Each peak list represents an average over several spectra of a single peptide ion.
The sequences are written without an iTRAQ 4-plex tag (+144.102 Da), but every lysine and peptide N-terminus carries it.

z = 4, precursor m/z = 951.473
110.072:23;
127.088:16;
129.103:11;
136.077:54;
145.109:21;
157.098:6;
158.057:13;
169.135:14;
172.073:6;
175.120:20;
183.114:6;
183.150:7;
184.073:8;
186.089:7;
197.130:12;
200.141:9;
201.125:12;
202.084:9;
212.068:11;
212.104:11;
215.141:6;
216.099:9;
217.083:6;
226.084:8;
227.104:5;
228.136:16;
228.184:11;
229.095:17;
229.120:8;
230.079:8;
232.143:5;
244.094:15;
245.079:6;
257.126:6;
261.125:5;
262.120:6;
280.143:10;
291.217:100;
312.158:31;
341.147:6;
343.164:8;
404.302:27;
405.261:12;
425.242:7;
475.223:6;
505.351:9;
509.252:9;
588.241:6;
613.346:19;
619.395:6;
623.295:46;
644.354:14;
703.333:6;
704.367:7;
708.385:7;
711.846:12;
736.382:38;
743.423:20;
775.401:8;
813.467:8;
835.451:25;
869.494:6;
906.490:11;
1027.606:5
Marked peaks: y1 = 291.217 | Imm-Y = 136.077 | b4 = 623.295 | b5 = 736.382 | PVD internal = 312.158 | y2 = 404.302 | b6 = 835.451 | cleaved tag = 145.109 | b3 = 509.252 | y3 = 505.351 | DLN internal = 343.164 | a5 = 708.385 | PVDL internal = 425.242 | YPVD internal = 475.223 | y4 = 619.395 | b1 = 232.143
Putative peptide: SYNNIVSSNNNAMVYPVDLNFLNNNNNNTLK
P(correct): 90%
Molecular formula: C158[13C]6H256N46[15N]2O54S | Bond coverage: 9 of 30

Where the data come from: Species of origin: Plasmodium falciparum. Fragmentation = HCD.